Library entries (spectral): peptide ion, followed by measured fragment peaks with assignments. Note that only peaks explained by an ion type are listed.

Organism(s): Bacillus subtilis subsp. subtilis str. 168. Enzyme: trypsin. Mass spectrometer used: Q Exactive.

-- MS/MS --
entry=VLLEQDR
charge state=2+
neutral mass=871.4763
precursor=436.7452
158.092:0.057 y1-NH3
175.119:0.338 y1
185.165:1.000 a2
213.160:0.248 b2
418.207:0.063 y3
547.241:0.134 y4
660.331:0.833 y5
773.406:0.081 y6
How sure: secure